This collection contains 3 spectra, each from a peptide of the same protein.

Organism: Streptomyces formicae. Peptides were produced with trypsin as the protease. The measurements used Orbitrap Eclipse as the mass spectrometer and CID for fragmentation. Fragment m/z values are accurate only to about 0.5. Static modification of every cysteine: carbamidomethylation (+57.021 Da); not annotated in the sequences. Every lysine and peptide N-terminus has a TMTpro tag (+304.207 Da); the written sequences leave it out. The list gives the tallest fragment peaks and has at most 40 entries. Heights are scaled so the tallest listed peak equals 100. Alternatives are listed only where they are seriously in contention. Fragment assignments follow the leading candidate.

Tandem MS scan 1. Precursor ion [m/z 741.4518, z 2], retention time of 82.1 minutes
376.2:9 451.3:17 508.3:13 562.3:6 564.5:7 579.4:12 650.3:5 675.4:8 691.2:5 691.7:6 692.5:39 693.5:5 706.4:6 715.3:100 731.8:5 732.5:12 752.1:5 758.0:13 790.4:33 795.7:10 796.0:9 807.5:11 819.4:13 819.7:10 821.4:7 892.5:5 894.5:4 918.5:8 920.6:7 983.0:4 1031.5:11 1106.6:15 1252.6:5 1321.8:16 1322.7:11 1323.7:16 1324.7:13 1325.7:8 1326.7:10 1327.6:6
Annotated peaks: 376.2: b1, 451.3: y1, 562.3: b2, 564.5: y2, 675.4: b3, 692.5: y4, 693.5: y4 M+1, 732.5: parent-H2O^2, 790.4: b4, 807.5: y5, 918.5: b6, 920.6: y6, 1031.5: b7, 1106.6: y7
Likeliest peptide: AWLDGALK
Confidence in the match: 99%

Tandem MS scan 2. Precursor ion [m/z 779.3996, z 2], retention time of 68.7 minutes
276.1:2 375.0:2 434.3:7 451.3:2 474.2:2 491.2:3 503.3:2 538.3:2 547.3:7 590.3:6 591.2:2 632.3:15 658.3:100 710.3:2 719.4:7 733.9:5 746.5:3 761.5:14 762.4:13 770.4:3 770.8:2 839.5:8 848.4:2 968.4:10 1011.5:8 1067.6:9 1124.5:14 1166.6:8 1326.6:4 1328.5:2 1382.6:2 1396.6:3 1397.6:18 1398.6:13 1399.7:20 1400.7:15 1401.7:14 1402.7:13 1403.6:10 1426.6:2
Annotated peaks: 375.0: y3-NH3, 434.3: b1, 474.2: y4-NH3, 491.2: y4, 547.3: b2, 590.3: y5, 591.2: y5 M+1, 710.3: b3, 719.4: y6, 770.4: parent-H2O^2, 839.5: b4, 848.4: y7, 968.4: b5, 1011.5: y8, 1067.6: b6, 1124.5: y9, 1166.6: b7, 1326.6: b8
Likeliest peptide: ELYEEVVCGR
Confidence in the match: 99%

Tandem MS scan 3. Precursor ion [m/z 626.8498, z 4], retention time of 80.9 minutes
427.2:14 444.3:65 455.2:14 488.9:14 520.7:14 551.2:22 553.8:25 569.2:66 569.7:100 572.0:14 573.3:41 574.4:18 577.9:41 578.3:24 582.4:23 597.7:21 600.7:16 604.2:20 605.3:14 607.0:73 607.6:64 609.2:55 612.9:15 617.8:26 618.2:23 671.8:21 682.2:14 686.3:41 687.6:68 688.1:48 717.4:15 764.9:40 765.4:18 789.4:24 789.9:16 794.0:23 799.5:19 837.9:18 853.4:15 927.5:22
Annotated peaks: 427.2: y4-NH3 or y11^3, 444.3: y4, 569.2: b13^3, 573.3: y5, 574.4: y5 M+1, 604.2: b3, 607.0: b14^3, 686.3: y6, 717.4: b4, 789.4: b12^2, 799.5: y7, 837.9: y15^2, 853.4: b13^2, 927.5: y8
Likeliest peptide: ADLILSGHDHTLQLLEPTAR
Confidence in the match: 99%

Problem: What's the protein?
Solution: Purple acid phosphatase (KY5_7329, A0A291QLD8).

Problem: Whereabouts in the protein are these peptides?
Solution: AWLDGALK (250-257), ELYEEVVCGR (300-309), ADLILSGHDHTLQLLEPTAR (310-329).

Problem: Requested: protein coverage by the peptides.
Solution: They cover 9% of the protein, 38 of its 406 residues.